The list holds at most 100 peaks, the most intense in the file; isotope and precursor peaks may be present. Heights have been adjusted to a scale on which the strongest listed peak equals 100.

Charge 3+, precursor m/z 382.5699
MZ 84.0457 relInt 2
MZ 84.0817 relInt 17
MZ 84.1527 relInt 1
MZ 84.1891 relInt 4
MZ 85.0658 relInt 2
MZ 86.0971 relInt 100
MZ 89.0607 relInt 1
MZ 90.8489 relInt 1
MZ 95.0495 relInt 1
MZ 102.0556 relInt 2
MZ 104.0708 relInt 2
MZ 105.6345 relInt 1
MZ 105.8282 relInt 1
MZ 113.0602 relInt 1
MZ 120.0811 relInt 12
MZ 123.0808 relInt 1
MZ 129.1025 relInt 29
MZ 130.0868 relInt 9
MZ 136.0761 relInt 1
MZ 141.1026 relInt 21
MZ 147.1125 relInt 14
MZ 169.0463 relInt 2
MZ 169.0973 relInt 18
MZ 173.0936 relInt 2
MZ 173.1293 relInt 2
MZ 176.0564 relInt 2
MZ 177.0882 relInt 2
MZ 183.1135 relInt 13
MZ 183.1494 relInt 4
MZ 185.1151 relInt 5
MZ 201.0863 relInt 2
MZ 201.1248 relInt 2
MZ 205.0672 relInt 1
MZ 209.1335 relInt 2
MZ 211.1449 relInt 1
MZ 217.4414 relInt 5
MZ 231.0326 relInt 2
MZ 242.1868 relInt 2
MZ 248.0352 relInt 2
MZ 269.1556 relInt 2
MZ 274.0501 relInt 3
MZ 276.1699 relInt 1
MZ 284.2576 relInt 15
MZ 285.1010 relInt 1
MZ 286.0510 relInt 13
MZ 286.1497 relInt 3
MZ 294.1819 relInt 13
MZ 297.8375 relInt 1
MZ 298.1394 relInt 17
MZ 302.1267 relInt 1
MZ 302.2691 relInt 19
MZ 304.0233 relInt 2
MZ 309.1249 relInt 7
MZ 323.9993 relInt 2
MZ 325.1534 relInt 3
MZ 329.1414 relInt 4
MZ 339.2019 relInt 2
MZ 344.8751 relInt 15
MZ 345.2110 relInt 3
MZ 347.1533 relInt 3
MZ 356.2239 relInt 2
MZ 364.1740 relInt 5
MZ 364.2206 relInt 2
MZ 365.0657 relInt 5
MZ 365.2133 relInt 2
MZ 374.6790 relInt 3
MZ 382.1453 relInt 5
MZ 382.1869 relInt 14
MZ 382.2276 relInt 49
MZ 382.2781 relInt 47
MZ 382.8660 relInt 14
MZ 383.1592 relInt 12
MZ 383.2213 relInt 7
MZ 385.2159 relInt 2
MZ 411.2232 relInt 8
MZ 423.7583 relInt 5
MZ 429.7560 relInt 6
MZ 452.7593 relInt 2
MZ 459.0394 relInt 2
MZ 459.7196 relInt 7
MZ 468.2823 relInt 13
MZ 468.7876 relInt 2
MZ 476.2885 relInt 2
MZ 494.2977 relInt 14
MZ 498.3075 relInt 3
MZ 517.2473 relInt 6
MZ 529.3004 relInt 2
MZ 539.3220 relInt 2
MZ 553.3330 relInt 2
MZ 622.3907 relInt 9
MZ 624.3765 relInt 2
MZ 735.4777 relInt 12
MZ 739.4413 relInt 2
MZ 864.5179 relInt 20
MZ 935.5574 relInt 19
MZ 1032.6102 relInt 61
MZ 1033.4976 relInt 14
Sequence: LPAELKSIFK
Confidence: 99%
Other contenders: nothing close
Chemical formula: C55H92N12O14
Calculated monoisotopic mass: 1144.6856 Da
Precursor error: +2.0 ppm
Intensity explained: 59%
Bond coverage: 9 of 9
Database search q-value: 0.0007
Protein match: Mitochondrial adenyl nucleotide antiporter SLC25A25 (SLC25A25, Q6KCM7)
Neutral mass: 1144.688 Da
Order not shown by the fragments: none
Interpreted peaks: 147.1125 y1 +K; 294.1819 y2 +F; 494.2977 y4 +SI; 622.3907 y5 +K; 735.4777 y6 +L; 864.5179 y7 +E; 935.5574 y8 +A; 468.2823 y8 2+; 1032.6102 y9 +P; 344.8751 y9 3+; 211.1449 b2 +LP; 411.2232 b4 +AE; 739.4413 b7 +LKS; 129.1025 y1-H2O; 130.0868 y1-NH3; 276.1699 y2-H2O; 476.2885 y4-H2O; 423.7583 y7-H2O 2+; 183.1494 a2; 141.1026 internal-PA-CO; 169.0973 internal-PA; 173.0936 internal-AE-CO; 173.1293 internal-SI-CO; 183.1135 internal-SI-H2O; 201.0863 internal-AE; 201.1248 internal-SI; 242.1868 internal-LK; 298.1394 internal-PAE; 539.3220 internal-PAELK; 84.0457 imm(E-H2O); 84.0817 imm(K-NH3); 86.0971 imm(L/I); 102.0556 imm(E); 120.0811 imm(F); 345.2110 y9 3+ 13C; 468.7876 y8 2+ 13C

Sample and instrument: Taxon: Homo sapiens. The peptides were not produced by a protease digestion step. For these measurements the instrument was orbitrap.